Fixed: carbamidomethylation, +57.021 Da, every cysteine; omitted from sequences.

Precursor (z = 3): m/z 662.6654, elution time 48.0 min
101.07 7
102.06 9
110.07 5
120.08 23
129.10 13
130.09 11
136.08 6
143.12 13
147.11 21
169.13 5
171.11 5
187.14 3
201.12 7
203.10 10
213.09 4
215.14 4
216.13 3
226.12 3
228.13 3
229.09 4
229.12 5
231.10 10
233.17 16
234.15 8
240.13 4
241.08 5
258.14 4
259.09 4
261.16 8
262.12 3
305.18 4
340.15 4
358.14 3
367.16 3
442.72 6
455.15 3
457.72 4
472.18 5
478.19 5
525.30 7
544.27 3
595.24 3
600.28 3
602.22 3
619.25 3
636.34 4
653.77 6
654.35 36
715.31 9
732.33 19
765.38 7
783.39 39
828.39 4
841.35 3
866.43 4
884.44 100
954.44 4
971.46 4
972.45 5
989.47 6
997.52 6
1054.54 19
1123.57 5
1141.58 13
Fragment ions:
147.11: y1
525.30: y5
654.35: y6
783.39: y7
884.44: y8
442.72: y8++
997.52: y9
1054.54: y10
1141.58: y11
261.16: b2
732.33: b7
989.47: b10
129.10: y1-H2O
130.09: y1-NH3
636.34: y6-H2O
765.38: y7-H2O
866.43: y8-H2O
1123.57: y11-H2O
600.28: b6-NH3
715.31: b7-NH3
828.39: b8-NH3
971.46: b10-H2O
972.45: b10-NH3
233.17: a2
143.12: int. GI-CO
171.11: int. GI
187.14: int. IT-CO
201.12: int. LS
203.10: int. TE-CO
213.09: int. TE-H2O
215.14: int. IT
229.09: int. NN
229.12: int. DL
231.10: int. TE
240.13: int. LSG-H2O
241.08: int. EE-H2O
258.14: int. LSG
259.09: int. EE
262.12: int. FN
358.14: int. NGAD
102.06: imm E
120.08: imm F
Potential peptides:
1) IFNNGADLSGITEEN[Ammonia-loss]APLK (70%)
Neutral mass: 1984.974 Da

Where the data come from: Biological source: Mus musculus. Aged female mice were fed a high-fat diet with angiotensin II infusion to model HFpEF, then treated with semaglutide, vehicle or pair feeding, and compared with chow controls. Left ventricle and plasma proteomes were measured. Experimental condition: material: blood plasma. Proteins were cut into peptides with trypsin. Ions fragmented via HCD.